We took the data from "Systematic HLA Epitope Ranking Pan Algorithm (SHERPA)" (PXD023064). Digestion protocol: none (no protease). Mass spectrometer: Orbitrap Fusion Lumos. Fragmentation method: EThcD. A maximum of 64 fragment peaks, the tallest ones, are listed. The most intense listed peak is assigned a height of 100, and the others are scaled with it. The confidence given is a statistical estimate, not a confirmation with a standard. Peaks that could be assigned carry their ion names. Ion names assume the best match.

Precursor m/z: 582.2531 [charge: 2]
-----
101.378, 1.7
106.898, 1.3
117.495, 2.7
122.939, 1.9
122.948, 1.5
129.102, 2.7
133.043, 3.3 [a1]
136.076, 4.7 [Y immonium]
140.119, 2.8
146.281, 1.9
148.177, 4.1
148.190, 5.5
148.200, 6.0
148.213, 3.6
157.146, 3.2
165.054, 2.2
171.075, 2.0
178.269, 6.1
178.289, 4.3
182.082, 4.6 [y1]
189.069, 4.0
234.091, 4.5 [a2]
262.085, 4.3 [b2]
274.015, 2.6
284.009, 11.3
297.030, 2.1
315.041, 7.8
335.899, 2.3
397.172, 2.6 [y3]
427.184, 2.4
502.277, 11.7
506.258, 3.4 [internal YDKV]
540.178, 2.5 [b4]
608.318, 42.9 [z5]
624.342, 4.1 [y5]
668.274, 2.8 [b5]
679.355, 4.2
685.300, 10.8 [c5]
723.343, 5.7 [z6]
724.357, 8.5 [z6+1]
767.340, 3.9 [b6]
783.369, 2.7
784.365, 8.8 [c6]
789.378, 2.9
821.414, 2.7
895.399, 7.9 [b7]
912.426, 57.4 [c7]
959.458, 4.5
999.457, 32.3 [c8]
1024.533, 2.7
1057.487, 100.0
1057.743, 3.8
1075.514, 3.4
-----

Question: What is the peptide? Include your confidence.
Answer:
  C[+57.0215]TYDKVQSY - 99%

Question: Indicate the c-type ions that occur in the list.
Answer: c5, c6, c7 and c8.

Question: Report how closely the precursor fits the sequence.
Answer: The mass error is -4.1 ppm, as the calculated m/z is 582.2555.